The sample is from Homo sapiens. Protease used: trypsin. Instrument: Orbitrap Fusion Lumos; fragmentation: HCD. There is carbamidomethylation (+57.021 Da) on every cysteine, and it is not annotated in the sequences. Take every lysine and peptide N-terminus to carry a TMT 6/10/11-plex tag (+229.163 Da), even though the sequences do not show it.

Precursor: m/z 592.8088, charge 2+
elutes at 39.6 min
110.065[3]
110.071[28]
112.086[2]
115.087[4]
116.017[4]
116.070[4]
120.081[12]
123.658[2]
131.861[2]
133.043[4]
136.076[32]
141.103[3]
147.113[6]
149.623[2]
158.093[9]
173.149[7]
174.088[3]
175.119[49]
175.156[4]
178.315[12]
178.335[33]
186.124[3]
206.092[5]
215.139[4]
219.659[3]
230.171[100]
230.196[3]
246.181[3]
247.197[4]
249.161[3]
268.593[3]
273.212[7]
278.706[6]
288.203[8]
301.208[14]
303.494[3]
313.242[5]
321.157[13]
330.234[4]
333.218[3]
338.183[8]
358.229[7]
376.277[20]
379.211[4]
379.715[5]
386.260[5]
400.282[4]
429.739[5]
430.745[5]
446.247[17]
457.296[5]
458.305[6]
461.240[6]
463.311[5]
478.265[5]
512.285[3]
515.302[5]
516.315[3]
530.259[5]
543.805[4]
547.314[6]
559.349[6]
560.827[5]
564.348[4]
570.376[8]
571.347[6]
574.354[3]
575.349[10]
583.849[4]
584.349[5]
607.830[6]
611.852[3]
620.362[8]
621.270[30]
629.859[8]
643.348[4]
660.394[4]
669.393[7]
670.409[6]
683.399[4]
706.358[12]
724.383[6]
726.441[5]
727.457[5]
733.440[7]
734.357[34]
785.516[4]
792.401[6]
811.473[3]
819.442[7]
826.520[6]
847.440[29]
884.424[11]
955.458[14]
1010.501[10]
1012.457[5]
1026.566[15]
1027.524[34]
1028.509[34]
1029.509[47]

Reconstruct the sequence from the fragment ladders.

Neutral mass 1183.603 Da (precursor m/z 592.8088, 2+).

y series | from C-terminus | start H2O + H+ (19.018):
y1 175.119: +156.101 = R
y2 338.183: +163.064 = Y
y4 564.348: +226.165 = a gap consistent with L/I + L/I
y5 724.383: +160.035 = C(+57.02)
Between the last y ion and the whole peptide (MH+): 460.23 = a gap that could be A + C(+57.02), after taking off the terminal +229.16

Take a proton (1.007) as the start and read the b series from the N-terminus:
b1 301.208: +300.201 = A with the terminal +229.16
b2 461.240: +160.032 = C(+57.02)
b3 621.270: +160.030 = C(+57.02)
b4 734.357: +113.087 = L/I
b5 847.440: +113.083 = L/I
b6 1010.501: +163.061 = Y
From: last b ion; to: whole peptide (MH+ - H2O); difference: 156.10 = R

The spectrum matches ACCLLYR, whose calculated mass is 1183.604 Da. Note that the steps do not separate L from I.

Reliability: 98%
Matched peaks:
- y1, 175.119
- y2, 338.183
- y4, 564.348
- y5, 724.383
- b1, 301.208
- b2, 461.240
- b3, 621.270
- b4, 734.357
- b5, 847.440
- b6, 1010.501
- y1-NH3, 158.093
- y2-NH3, 321.157
- a1, 273.212
- a4, 706.358
- a5, 819.442
- immonium R-NH3, 112.086
- immonium C(cam), 133.043
- immonium Y, 136.076
- intact tag, 230.171